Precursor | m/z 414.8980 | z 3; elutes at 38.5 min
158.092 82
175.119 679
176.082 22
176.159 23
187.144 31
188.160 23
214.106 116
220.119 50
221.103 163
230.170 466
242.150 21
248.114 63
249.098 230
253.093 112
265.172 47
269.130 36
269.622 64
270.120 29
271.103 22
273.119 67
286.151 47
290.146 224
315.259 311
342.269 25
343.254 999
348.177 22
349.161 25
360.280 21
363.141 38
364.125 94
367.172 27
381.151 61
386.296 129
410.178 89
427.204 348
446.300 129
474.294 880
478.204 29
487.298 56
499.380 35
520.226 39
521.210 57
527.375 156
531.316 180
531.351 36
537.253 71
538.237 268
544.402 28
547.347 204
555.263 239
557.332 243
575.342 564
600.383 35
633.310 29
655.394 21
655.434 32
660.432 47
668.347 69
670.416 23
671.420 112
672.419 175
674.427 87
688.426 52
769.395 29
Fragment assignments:
y_1-NH3: 158.092
y_1: 175.119
y_3^2: 214.106
intact tag: 230.170
LQ internal: 242.150
HD internal: 253.093
y_4-H2O^2: 269.130
y_4-NH3^2: 269.622
y_2-NH3: 273.119
y_2: 290.146
a_1: 315.259
b_1: 343.254
QHD internal: 381.151
y_3-NH3: 410.178
y_3: 427.204
a_2: 446.300
b_2: 474.294
y_4-H2O: 537.253
y_4-NH3: 538.237
a_3: 547.347
y_4: 555.263
b_3-H2O: 557.332
b_3: 575.342
a_4: 660.432
y_5: 668.347
b_4-H2O: 670.416
b_4: 688.426
y_6: 769.395
Suggested sequence: [TMT6plex]-LMTLQHDR (99%)
PTMs: a TMT 6/10/11-plex tag on the N-terminus | Molecular formula: C50[13C]4H92N15[15N]O15S | Calculated mass: 1241.6753 Da | Error: -2.5 ppm | Explained intensity: 74% | Cleavages seen: 7 of 7 | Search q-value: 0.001 | Protein match: ER membrane protein complex subunit 8/9 homolog (EMC8-9, Q9W1Y1) | Order not shown by the fragments: none

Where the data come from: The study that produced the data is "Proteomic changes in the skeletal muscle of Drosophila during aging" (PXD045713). Material from Drosophila melanogaster was analysed. Experimental condition: run type: fraction series; strain: w1118; material: thorax (skeletal muscle), male; mixed conditions: age 1 week and 8 weeks; fraction: 3. Digest: trypsin. Instrument: Orbitrap Fusion, HCD.